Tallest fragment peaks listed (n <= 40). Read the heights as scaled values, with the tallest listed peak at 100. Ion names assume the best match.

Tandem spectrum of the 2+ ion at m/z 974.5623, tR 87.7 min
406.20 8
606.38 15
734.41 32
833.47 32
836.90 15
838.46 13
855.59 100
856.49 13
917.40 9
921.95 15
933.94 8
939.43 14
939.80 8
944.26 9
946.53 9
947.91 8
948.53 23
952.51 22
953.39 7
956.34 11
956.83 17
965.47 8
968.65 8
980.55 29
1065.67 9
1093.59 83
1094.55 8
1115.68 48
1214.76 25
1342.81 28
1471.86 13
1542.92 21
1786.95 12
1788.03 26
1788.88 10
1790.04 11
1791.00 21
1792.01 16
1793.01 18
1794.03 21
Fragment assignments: 406.20 -> b1, 606.38 -> b3, 734.41 -> b4, 833.47 -> b5, 838.46 -> y9-NH3, 855.59 -> y9, 856.49 -> y9 isotope, 952.51 -> a6, 965.47 -> parent-H2O^2, 968.65 -> y10, 980.55 -> b6, 1065.67 -> a7, 1093.59 -> b7, 1094.55 -> b7 isotope, 1115.68 -> y11, 1214.76 -> y12, 1342.81 -> y13, 1471.86 -> y14, 1542.92 -> y15
Proposed peptide: [TMTpro]-TAEQVFIPLTVGGGVR
Assignment confidence: 0.90
Elemental formula: C82[13C]7H147N21[15N]2O25; Matched intensity: 64%; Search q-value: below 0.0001; Neutral mass: 1947.110 Da; Order not shown by the fragments: P8-R16

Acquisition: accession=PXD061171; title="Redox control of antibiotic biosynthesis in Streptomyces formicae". The biological material was derived from Streptomyces formicae. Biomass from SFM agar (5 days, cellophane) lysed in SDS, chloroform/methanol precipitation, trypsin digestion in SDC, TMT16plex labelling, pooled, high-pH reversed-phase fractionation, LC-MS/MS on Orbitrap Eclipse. Sample conditions: material: whole-cell biomass; medium: SFM agar; time: 5 days growth. Cleavage enzyme: trypsin. The mass spectrometer used was Orbitrap Eclipse, with CID as the fragmentation method. MS2 resolution: low (0.5 m/z tolerance).